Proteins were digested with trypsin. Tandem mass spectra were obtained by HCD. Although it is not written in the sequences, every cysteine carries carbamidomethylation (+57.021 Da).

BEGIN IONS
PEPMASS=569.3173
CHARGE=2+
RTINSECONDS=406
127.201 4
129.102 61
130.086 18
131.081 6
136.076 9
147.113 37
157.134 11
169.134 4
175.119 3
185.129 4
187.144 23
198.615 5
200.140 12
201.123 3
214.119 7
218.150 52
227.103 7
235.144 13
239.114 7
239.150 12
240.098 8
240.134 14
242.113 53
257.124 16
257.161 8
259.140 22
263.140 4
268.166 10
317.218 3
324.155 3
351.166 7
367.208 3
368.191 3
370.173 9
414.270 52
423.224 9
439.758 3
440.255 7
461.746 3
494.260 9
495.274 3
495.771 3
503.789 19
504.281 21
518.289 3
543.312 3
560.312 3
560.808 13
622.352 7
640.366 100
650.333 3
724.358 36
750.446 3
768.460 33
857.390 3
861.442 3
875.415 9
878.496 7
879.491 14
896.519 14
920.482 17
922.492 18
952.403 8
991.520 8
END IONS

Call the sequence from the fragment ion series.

Precursor m/z 569.3173 at 2+ works out to 1136.620 Da neutral mass.

Stepping through the y ions from the C-terminus, beginning from water plus a proton (19.018):
y1 147.113: +128.095 = K
y2 218.150: +71.037 = A
y3 317.218: +99.068 = V
y4 414.270: +97.052 = P
y5 543.312: +129.042 = E
y6 640.366: +97.054 = P
y7 768.460: +128.094 = K
y8 896.519: +128.059 = Q
Step from the last y ion to MH+: 241.11 = a gap of unknown composition

b ions read from the N-terminal end; the starting point is a proton (1.007):
b? 242.113: +241.106 = a gap of unknown composition
b? 370.173: +128.060 = Q
b? 724.358: +354.185 = a gap of unknown composition
b? 920.482: +196.124 = a mass that would fit P + V
b? 991.520: +71.038 = A
Interval from the last b ion to the full peptide (MH+ less H2O): 128.10 = K

These singly charged ions give only part of the sequence: [241.106]QKPEPVAK.

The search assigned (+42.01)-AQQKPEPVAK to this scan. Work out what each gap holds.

Gap 241.106 -> (+42.01)-AQ (241.106)
The peptide's calculated mass is 1136.619 Da.

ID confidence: 0.99
Labelled peaks:
- 129.102: y1-H2O
- 130.086: y1-NH3
- 147.113: y1
- 200.140: y2-H2O
- 201.123: y2-NH3
- 214.119: a2
- 218.150: y2
- 227.103: internal PE
- 242.113: b2
- 257.124: internal QQ
- 257.161: internal QK
- 268.166: internal PVA
- 317.218: y3
- 324.155: internal PEP
- 370.173: b3
- 414.270: y4
- 423.224: internal PEPV
- 439.758: y8-H2O++
- 440.255: y8-NH3++
- 494.260: internal PEPVA
- 503.789: y9-H2O++
- 504.281: y9-NH3++
- 543.312: y5
- 560.312: parent-H2O++
- 560.808: parent-NH3++
- 622.352: y6-H2O
- 640.366: y6
- 724.358: b6
- 750.446: y7-H2O
- 768.460: y7
- 879.491: y8-NH3
- 896.519: y8
- 920.482: b8
- 991.520: b9